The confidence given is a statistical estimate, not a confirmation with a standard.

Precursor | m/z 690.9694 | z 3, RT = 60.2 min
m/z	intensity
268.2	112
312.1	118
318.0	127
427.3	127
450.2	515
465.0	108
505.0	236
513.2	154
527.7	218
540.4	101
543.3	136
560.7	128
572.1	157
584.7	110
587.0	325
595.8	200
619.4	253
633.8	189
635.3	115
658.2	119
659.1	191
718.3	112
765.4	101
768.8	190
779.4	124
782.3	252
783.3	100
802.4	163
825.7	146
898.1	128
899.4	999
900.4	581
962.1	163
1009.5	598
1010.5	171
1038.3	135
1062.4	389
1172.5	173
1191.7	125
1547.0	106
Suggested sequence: IC[Carbamidomethyl]DTEYVQYPNYC[Carbamidomethyl]AFK
Estimated confidence: 90%
PTMs: carbamidomethylation on C2 and carbamidomethylation on C13 | Chemical formula: C93H131N21O29S2 | Precursor mass error: +0.0 ppm | Intensity explained: 60% | Bond coverage: 6 of 15 | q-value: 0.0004
Fragment matches:
802.4 → y6
899.4 → y7
450.2 → y7++
1062.4 → y8
595.8 → y9++
619.4 → b5
782.3 → b6
1009.5 → b8
505.0 → b8++
1172.5 → b9
587.0 → b9++
635.3 → b10++
783.3 → b6 iso1
900.4 → y7 iso1
1010.5 → b8 iso1

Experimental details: Sample organism: Sus scrofa domesticus. The sample: strain: Pietrain; material: epididymal spermatozoa; health: mature fertile; fraction: gel band 17; extract: SDS extraction, SDS-PAGE in-gel tryptic digest. Peptides were produced with trypsin as the protease. Instrument = LTQ Orbitrap Velos; fragmentation = CID. MS2 resolution: low (0.5 m/z tolerance).